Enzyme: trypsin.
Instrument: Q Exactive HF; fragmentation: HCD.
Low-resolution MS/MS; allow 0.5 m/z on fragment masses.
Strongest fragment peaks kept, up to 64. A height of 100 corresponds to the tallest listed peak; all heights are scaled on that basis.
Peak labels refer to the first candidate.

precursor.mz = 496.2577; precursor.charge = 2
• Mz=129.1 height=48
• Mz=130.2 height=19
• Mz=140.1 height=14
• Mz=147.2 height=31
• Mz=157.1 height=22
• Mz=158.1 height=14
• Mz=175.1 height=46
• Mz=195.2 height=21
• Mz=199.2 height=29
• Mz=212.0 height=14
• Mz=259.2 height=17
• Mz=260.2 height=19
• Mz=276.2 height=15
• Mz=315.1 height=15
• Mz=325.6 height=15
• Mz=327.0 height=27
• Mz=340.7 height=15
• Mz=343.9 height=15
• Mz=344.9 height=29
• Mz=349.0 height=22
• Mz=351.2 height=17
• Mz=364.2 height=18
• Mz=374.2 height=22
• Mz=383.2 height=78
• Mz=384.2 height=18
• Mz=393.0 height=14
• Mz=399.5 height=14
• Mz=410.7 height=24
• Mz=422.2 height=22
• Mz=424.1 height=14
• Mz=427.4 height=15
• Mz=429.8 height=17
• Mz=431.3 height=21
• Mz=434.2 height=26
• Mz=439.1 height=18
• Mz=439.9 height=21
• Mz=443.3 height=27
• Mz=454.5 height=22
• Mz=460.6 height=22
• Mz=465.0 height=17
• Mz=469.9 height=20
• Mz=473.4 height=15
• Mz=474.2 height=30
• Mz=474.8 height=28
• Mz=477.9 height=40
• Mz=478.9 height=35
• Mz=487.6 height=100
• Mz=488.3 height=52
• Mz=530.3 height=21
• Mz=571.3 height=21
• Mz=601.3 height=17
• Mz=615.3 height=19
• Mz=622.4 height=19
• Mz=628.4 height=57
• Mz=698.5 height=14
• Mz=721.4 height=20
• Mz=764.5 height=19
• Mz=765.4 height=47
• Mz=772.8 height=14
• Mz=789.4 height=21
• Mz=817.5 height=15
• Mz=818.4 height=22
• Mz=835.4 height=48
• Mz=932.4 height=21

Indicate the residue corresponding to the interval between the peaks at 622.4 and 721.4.
The spacing of 99.0 matches valine (V), whose residue mass is 99.1.

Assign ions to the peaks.
175.1 y1; 276.2 y2; 434.2 y4; 622.4 y6; 721.4 y7; 835.4 y8; 427.4 b4; 615.3 b6; 817.5 b8; 157.1 y1-H2O; 259.2 y2-NH3; 818.4 y8-NH3; 129.1 a1; 487.6 p-H2O++

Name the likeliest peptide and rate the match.
RNVGMGTTR
Posterior probability: 99%